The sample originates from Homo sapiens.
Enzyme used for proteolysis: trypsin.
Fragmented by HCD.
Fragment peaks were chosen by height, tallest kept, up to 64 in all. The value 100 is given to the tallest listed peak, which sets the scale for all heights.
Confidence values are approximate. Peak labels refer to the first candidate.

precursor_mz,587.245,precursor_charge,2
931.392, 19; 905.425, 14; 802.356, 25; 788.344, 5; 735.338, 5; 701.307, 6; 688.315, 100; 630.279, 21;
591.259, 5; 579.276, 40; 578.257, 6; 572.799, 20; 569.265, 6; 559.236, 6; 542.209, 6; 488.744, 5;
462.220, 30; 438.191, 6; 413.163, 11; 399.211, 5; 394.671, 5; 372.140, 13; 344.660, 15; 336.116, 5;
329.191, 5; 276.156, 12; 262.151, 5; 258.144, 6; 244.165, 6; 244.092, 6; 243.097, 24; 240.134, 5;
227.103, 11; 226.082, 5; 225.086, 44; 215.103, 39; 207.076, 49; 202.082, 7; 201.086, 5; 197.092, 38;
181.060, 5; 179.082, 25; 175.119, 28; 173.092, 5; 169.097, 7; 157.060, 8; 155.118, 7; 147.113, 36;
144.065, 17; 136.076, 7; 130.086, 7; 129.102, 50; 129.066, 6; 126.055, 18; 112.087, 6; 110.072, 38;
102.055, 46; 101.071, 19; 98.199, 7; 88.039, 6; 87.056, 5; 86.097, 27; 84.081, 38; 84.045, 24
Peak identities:
Imm-E-H2O	84.045
Imm-K-NH3	84.081
Imm-N	87.056
Imm-E	102.055
y1-H2O	129.102
y1-NH3	130.086
a1	144.065
y1	147.113
a2	215.103
b2-H2O	225.086
b2	243.097
y2-H2O	258.144
y2	276.156
y6(2+)	344.660
b3	372.140
PEGE internal	413.163
y4	462.220
PEGEE internal	542.209
y5	591.259
y6	688.315
y7	802.356
y8	931.392
Interpretation: [Acetyl]-EAENPEGEEK [0.99]
Chemical formula: C47H72N12O23
Matched intensity: 53%
Source protein: Hepatoma-derived growth factor (HDGF, P51858)
Protein positions: 171-180
Species: Homo sapiens
Precursor neutral mass: 1172.475 Da
Stretches of unproven order: E1-A2, G7-E8